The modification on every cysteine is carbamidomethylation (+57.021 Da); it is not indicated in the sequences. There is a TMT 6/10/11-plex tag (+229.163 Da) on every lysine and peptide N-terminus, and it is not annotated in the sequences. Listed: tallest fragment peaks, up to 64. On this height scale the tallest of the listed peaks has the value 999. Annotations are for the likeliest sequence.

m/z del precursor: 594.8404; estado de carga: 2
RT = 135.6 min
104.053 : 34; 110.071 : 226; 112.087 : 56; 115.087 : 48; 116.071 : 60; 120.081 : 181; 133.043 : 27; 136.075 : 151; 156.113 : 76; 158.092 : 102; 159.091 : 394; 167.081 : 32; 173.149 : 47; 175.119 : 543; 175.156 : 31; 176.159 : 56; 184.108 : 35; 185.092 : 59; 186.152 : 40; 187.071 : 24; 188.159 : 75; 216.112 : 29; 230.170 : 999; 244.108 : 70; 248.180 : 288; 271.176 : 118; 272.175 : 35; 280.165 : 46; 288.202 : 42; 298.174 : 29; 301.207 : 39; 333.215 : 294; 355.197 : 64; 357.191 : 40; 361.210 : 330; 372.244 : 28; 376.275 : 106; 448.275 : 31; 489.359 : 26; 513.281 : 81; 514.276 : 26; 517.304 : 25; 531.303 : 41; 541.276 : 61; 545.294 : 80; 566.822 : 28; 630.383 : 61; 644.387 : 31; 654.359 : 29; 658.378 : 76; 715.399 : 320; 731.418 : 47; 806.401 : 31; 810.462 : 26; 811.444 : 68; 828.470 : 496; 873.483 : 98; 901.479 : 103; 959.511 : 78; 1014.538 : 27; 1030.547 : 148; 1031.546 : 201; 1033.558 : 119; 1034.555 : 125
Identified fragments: 175.119 (y1) | 288.202 (y2) | 531.303 (y4) | 644.387 (y5) | 731.418 (y6) | 828.470 (y7) | 361.210 (b1) | 545.294 (b3) | 658.378 (b4) | 715.399 (b5) | 901.479 (b6) | 158.092 (y1-NH3) | 271.176 (y2-NH3) | 514.276 (y4-NH3) | 810.462 (y7-H2O) | 811.444 (y7-NH3) | 333.215 (a1) | 517.304 (a3) | 630.383 (a4) | 873.483 (a6) | 167.081 (int(PS-H2O)) | 185.092 (int(PS)) | 216.112 (int(GW-CO)) | 244.108 (int(GW)) | 280.165 (int(PSL-H2O)) | 298.174 (int(PSL)) | 355.197 (int(PSLG)) | 357.191 (int(LGW)) | 541.276 (int(PSLGW)) | 654.359 (int(PSLGWL)) | 104.053 (M immonium) | 112.087 (R-NH3 immonium) | 159.091 (W immonium) | 230.170 (intact tag)
Peptide: MPSLGWLR (0.99)
Theoretical neutral mass: 1187.6688 Da; Error: -2.1 ppm; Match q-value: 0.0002; Protein's organism: Mus musculus; Measured neutral mass: 1187.666 Da

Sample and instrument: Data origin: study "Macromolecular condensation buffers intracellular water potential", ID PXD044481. Derived from Mus musculus. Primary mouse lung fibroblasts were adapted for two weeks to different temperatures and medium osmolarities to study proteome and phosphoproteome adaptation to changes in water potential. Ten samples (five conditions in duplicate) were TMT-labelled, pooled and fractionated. Conditions of this sample: material: primary lung fibroblasts; tmt channels: control, hypoosmotic, hyperosmotic, low temperature, high temperature (duplicates) mixed in one run. Cleavage enzyme: trypsin. Acquisition details: instrument Q Exactive, fragmentation HCD.